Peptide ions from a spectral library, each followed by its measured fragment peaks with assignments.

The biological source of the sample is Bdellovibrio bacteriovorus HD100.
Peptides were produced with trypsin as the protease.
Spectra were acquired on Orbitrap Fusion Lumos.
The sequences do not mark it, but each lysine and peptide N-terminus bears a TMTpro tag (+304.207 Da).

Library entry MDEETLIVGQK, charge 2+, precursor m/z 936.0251
{226.8114, 32}
{226.8273, 80}
{230.1694, 34}
{233.1798, 8}
{305.2122, 25} "whole tag"
{388.2871, 12}
{408.2586, 13} "a1+"
{436.2544, 24} "b1+"
{451.3188, 54} "y1+"
{551.2816, 37} "b2+"
{579.3761, 15} "y2+"
{636.3977, 100} "y3+"
{680.3242, 16} "b3+"
{735.4666, 57} "y4+"
{769.3630, 8}
{809.3662, 33} "b4+"
{848.5515, 21} "y5+"
{866.3881, 9}
{892.4055, 10} "b5-H2O+"
{893.4000, 12}
{910.4128, 45} "b5+"
{927.5186, 18} "prec-NH3++"
{961.6359, 10} "y6+"
{995.4979, 12} "a6+"
{1005.4860, 14} "b6-H2O+"
{1006.4856, 14} "b6-H2O+ isotope"
{1023.4948, 59} "b6+"
{1062.6737, 12} "y7+"
{1136.5775, 62} "b7+"
{1235.6514, 32} "b8+"
{1236.6466, 38} "b8+ isotope"
{1293.6664, 9}
{1320.7667, 9} "y9+"
{1436.7990, 9}
{1642.8912, 8}
{1709.9061, 10}
{1710.9087, 35}
{1712.9019, 34}
{1715.9208, 28}
{1716.9131, 35}
Confidence: very high, 99%

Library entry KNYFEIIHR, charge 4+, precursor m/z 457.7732
{120.0804, 38} "imm. F"
{136.0752, 30} "imm. Y"
{226.8102, 11}
{226.8261, 59}
{230.1692, 7}
{233.1273, 10}
{295.1503, 8} "y2-NH3+"
{305.2140, 12} "whole tag"
{312.1769, 22} "y2+"
{355.2635, 6}
{369.2613, 29} "b1++"
{388.2874, 7}
{412.2853, 17}
{425.2611, 41} "y3+"
{425.7831, 9}
{426.2829, 100} "b2++"
{451.3165, 21}
{493.3156, 9}
{493.8162, 39}
{507.3112, 9}
{507.8133, 58} "b3++"
{522.3568, 9}
{538.3455, 33} "y4+"
{539.2987, 7}
{567.3514, 14}
{570.3928, 6}
{581.3492, 16} "b4++"
{590.3809, 13}
{605.9150, 18}
{606.9081, 18}
{607.4130, 21}
{608.9182, 16}
{645.8704, 26} "b5++"
{649.3757, 13} "y5-H2O+"
{654.3273, 12}
{667.3867, 34} "y5+"
{737.4127, 6}
{745.3400, 6}
{814.4554, 8} "y6+"
{1059.7151, 8}
Confidence: very high, 99%

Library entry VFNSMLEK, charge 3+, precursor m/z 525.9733
{120.0806, 14} "imm. F"
{218.4601, 5}
{223.1470, 5}
{226.8217, 100}
{230.1691, 8}
{305.2136, 16} "whole tag"
{308.5441, 5}
{367.7100, 10}
{376.2872, 9} "a1+"
{376.7143, 8}
{388.2896, 7}
{404.2825, 51} "b1+"
{418.2979, 5}
{451.3199, 58} "y1+"
{468.1059, 5}
{468.2770, 20}
{477.0730, 7}
{484.2880, 6}
{508.3398, 17}
{551.3508, 41} "b2+"
{562.3496, 10} "y2-H2O+"
{579.3654, 7}
{580.3617, 56} "y2+"
{617.3215, 6}
{650.4161, 8}
{665.3940, 42} "b3+"
{682.3703, 8}
{693.4446, 27} "y3+"
{698.4124, 6}
{724.4327, 8} "a4+"
{733.4100, 6}
{734.4152, 26} "b4-H2O+"
{745.3994, 7}
{752.4259, 61} "b4+"
{817.9713, 6}
{865.4556, 8} "b5-H2O+"
{883.4659, 21} "b5+"
{1056.7679, 6}
{1156.0012, 8}
Confidence: very high, 99%

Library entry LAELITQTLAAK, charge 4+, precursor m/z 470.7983
{136.7169, 5}
{226.8103, 23}
{226.8263, 100}
{230.1135, 5}
{273.9121, 6}
{418.2989, 9} "b1+"
{451.3193, 18} "y1+"
{477.0876, 7}
{489.3344, 11} "b2+"
{503.5443, 6}
{522.3555, 16} "y2+"
{593.3920, 15} "y3+"
{618.3773, 19} "b3+"
{731.4595, 13} "b4+"
{745.4365, 9}
{795.0704, 6}
{916.6848, 5}
{1155.8792, 7}
{1290.8722, 6}
{1632.4498, 6}
{1937.6694, 6}
Confidence: very high, 99%

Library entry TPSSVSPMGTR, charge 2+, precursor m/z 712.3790
{226.8136, 10}
{226.8298, 11}
{230.1699, 14}
{305.2141, 12} "whole tag"
{362.2343, 11}
{378.2661, 12} "a1+"
{406.2615, 50} "b1+"
{434.2552, 7}
{501.2474, 4}
{508.3388, 7}
{544.2540, 13} "y5-NH3+"
{561.2804, 11} "y5+"
{590.3420, 4} "b3+"
{619.3370, 8}
{621.4220, 5}
{631.2832, 7} "y6-NH3+"
{648.3112, 6} "y6+"
{677.3777, 7} "b4+"
{681.3613, 5}
{690.3698, 20}
{703.3706, 20} "prec-H2O++"
{704.4043, 6}
{747.3765, 6} "y7+"
{776.4446, 10} "b5+"
{804.4167, 13}
{806.5017, 5}
{845.4630, 4} "b6-H2O+"
{863.4775, 17} "b6+"
{917.4965, 8}
{1001.4667, 6} "y10-NH3+"
{1018.4966, 100} "y10+"
{1119.5424, 6}
{1192.5798, 5}
{1194.5682, 8}
{1245.5820, 9}
{1248.6050, 10}
{1262.6145, 49}
{1264.6149, 77}
{1265.6240, 83}
{1268.6533, 30}
Confidence: very high, 99%

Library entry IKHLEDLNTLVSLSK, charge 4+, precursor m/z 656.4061
{201.1229, 5} "int. SL"
{226.8215, 11}
{230.1696, 5}
{305.2142, 6} "whole tag"
{320.5586, 3}
{323.2250, 5}
{329.8901, 5} "b3+++"
{367.5847, 6} "b4+++"
{388.2870, 3}
{410.5997, 10} "b5+++"
{425.8036, 11} "b2++"
{448.9421, 76} "b6+++"
{451.3195, 40} "y1+"
{477.3050, 12}
{486.6365, 29} "b7+++"
{494.3329, 26} "b3++"
{524.6507, 52} "b8+++"
{538.3520, 100} "y2+"
{543.6609, 19}
{552.3296, 98}
{558.3331, 37} "b9+++"
{615.3952, 14} "b5++"
{628.3453, 7}
{651.4361, 21} "y3+"
{672.9094, 43} "b6++"
{683.3788, 7}
{696.4060, 8}
{720.4566, 5} "y4-H2O+"
{729.4515, 24} "b7++"
{738.4669, 51} "y4+"
{772.4815, 3}
{786.4725, 32} "b8++"
{800.4264, 7}
{814.9893, 11}
{827.9907, 32} "b9-H2O++"
{836.9964, 20} "b9++"
{837.5165, 22}
{885.0333, 7} "b10-NH3++"
{894.0404, 7}
{977.5869, 5} "b12-H2O++"
Confidence: very high, 99%